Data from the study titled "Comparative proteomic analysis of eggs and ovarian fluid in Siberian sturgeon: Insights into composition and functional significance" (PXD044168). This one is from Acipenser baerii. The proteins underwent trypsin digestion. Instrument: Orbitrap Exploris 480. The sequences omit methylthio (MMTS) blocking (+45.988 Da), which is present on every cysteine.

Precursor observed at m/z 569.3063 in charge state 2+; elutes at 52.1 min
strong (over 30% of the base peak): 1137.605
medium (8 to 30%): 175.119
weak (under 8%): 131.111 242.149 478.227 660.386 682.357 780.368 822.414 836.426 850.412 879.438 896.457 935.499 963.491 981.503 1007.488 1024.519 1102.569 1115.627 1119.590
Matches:
#1 IQVDAVMALR and a sodium ion in place of a proton (+21.982 Da), position not fixed by the fragments 90%
What each peak is: 1137.605 (precursor) | 175.119 (y1) | 935.499 (a9) | 660.386 (y6) | 478.227 (b4) | 963.491 (b9) | 879.438 (y8-17) | 242.149 (b2) | 1024.519 (y9) | 850.412 (b8) | 780.368 (y7-17) | 1007.488 (y9-17) | 896.457 (y8) | 822.414 (a8)